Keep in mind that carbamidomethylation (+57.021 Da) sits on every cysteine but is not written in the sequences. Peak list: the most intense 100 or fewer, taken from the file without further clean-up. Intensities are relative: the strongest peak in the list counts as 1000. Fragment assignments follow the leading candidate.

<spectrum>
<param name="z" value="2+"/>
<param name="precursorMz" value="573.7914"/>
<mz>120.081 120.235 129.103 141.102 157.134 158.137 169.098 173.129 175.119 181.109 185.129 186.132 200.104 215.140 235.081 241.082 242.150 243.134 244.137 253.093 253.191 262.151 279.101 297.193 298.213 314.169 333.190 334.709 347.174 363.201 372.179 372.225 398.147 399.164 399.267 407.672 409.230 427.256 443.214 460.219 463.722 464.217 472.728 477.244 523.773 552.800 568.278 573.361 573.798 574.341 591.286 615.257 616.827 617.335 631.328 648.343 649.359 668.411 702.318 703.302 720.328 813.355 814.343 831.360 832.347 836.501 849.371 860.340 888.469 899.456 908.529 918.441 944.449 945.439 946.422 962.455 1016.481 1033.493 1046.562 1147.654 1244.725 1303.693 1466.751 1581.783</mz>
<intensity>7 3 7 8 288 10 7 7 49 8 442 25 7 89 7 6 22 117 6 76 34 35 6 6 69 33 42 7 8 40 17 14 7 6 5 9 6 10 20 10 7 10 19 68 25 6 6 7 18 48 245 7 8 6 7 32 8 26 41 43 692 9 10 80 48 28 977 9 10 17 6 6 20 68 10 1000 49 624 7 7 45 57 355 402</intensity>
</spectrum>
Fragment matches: 157.134: a2 | 158.137: a2 13C | 175.119: y1 | 185.129: b2 | 186.132: b2 13C | 215.140: int. LE-28 | 243.134: int. LE | 244.137: int. LE 13C | 262.151: y2 | 298.213: b3 | 314.169: int. ALE | 363.201: y3 | 372.179: int. LEE | 427.256: b4 | 443.214: int. ALEE | 460.219: y4-17 | 472.728: y8-18^2+ | 477.244: y4 | 591.286: y5 | 702.318: y6-18 | 703.302: y6-17 | 720.328: y6 | 831.360: y7-18 | 832.347: y7-17 | 849.371: y7 | 944.449: y8-18 | 962.455: y8 | 1033.493: y9
Possible identities:
* IALEENNTSR	0.99
Modified residues: none
Elemental formula: C46H79N15O19
Calculated mass: 1145.5677 Da
Share of listed intensity explained: 76%
Protein match: E3 SUMO-protein ligase RanBP2-like (LOC113492734, A0A7E5VD10)
Position in protein: 692-701
Stretches of unproven order: none

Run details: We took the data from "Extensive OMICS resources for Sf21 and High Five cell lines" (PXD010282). The study covers Spodoptera frugiperda and Trichoplusia ni. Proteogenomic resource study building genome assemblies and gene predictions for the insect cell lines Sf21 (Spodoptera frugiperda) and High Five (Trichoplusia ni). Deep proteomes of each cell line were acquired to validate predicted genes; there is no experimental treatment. Recorded for this sample: strain: High Five; material: cells; extract: tryptic peptides, high pH reversed-phase prefractionated; method: MaxQuant Andromeda peak list, HCD FTMS. Proteins were subjected to digestion with trypsin. Note that fragments of known charge are reported as if singly charged.